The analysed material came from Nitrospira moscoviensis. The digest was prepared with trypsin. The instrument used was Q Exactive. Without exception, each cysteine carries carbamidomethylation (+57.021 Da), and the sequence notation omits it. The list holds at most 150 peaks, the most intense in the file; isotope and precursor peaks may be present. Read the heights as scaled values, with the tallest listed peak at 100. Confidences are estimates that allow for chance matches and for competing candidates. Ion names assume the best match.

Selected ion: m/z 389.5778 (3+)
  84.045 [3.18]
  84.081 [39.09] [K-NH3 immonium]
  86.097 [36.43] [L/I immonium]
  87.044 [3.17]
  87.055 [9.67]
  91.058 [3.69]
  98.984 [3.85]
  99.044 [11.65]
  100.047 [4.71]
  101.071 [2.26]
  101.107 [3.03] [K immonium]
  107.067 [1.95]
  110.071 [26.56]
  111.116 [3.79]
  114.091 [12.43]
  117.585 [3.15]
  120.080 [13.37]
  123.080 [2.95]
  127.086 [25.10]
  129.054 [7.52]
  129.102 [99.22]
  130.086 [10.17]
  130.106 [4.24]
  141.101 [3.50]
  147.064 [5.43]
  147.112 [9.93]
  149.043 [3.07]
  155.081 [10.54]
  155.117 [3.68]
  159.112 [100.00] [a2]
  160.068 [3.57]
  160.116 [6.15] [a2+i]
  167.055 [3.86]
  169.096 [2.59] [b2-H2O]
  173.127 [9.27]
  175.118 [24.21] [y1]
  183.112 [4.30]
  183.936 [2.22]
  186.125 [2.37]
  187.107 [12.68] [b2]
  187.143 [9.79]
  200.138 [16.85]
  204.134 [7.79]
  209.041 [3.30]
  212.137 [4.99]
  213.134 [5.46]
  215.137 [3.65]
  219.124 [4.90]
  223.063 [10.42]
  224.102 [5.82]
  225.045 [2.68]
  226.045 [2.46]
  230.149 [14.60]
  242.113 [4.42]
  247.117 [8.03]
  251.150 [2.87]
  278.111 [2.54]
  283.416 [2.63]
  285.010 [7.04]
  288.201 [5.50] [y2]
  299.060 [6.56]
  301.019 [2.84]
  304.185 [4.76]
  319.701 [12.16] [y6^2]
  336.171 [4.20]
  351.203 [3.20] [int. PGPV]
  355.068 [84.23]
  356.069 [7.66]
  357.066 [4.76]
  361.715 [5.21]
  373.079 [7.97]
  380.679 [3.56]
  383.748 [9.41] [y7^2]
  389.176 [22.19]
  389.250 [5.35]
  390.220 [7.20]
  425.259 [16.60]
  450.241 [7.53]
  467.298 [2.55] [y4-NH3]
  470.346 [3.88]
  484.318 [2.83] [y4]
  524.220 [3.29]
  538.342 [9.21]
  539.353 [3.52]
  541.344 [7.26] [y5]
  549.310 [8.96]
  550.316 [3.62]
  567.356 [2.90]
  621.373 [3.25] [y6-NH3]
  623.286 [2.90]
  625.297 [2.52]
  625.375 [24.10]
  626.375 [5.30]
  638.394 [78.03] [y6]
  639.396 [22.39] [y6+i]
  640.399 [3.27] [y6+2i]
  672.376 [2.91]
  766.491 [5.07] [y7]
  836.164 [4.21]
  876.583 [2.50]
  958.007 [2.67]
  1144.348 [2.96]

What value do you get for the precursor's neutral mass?
1165.712 Da; that is (m/z − 1.00728) times 3.

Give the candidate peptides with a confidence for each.
SVLTKPGPVLR, confident

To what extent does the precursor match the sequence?
The calculated m/z comes out at 389.5800, for an error of -5.8 ppm.

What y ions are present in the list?
y1, y2, y4, y5, y6 and y7.

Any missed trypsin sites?
No missed sites.

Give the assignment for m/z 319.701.
Ion: y6^2. m/z: 319.701. Corresponds to the last 6 residues (PGPVLR), charge 2+.